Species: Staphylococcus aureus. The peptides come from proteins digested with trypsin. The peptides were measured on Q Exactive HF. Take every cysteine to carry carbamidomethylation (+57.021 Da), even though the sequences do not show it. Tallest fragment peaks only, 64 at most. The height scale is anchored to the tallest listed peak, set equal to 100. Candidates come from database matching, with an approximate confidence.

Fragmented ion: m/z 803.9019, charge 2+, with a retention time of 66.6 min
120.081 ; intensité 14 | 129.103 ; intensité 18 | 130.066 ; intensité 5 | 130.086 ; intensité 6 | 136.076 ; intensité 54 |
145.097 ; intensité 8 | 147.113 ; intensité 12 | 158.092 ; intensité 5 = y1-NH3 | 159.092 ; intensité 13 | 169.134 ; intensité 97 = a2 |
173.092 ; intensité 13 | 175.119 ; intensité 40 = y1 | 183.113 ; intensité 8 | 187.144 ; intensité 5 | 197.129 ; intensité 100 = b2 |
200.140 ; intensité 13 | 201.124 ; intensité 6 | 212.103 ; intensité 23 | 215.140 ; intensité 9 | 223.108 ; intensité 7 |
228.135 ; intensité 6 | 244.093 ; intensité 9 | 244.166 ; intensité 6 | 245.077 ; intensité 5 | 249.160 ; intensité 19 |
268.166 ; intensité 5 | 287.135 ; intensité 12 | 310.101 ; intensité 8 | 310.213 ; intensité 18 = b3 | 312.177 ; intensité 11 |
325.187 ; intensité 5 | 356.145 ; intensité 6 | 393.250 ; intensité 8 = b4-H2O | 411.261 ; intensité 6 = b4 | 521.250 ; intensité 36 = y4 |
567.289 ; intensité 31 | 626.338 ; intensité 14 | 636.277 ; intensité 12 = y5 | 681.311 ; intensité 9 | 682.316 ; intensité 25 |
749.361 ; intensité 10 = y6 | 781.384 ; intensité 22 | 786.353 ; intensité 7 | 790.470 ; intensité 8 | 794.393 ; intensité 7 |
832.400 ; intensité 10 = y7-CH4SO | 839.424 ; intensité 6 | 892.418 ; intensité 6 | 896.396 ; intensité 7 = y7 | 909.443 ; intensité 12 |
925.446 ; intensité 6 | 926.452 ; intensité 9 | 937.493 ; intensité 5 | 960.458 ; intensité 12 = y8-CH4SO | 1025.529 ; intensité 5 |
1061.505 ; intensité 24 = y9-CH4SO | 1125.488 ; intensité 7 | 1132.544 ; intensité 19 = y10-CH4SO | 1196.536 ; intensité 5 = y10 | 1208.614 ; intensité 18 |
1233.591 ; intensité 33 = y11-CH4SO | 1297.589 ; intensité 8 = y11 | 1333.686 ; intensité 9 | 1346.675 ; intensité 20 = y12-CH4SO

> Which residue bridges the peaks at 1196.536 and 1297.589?
Peak-to-peak difference 101.053; matches threonine (T), residue mass 101.048.

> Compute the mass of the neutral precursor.
Taking the proton mass 1.00728 off the m/z and then multiplying by 2 gives 1605.789 Da.

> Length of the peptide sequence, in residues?
The peptide is 14 residues long.

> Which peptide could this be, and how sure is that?
PVITATQM[+15.9949]LDSMQR
Posterior probability: 0.99